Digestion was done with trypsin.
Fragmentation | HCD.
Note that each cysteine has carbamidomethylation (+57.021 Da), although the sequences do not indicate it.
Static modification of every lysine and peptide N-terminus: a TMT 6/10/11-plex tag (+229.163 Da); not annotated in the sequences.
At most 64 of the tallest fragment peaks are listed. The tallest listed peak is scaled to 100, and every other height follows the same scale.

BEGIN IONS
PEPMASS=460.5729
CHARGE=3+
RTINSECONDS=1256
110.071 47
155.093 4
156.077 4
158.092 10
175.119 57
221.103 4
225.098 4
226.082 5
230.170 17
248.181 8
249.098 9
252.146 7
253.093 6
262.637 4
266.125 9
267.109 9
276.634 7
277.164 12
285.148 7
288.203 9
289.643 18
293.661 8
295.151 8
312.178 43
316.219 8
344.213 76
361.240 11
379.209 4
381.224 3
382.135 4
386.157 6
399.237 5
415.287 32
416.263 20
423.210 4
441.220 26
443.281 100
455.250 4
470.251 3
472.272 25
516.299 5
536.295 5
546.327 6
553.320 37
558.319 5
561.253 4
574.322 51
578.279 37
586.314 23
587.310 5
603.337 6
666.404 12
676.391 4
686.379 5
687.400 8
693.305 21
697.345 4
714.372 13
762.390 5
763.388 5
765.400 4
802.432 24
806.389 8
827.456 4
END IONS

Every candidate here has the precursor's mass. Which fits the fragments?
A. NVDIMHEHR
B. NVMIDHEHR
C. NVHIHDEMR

B, i.e. NVMIDHEHR.

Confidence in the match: 99%
Marked peaks: 443.281 [b2]; 344.213 [b1]; 175.119 [y1]; 574.322 [b3]; 110.071 [imm(H)]; 312.178 [y2]; 578.279 [y4]; 415.287 [a2]; 441.220 [y3]; 802.432 [b5]; 693.305 [y5]; 289.643 [y4++]; 230.170 [tag ion]; 158.092 [y1-NH3]; 249.098 [int. HE-H2O]; 267.109 [int. HE]; 295.151 [y2-NH3]; 687.400 [b4]; 806.389 [y6]; 316.219 [a1]; 253.093 [int. DH]; 546.327 [a3]; 423.210 [y3-H2O]; 382.135 [int. DHE]; 225.098 [int. DH-CO]; 561.253 [y4-NH3]; 470.251 [b6++]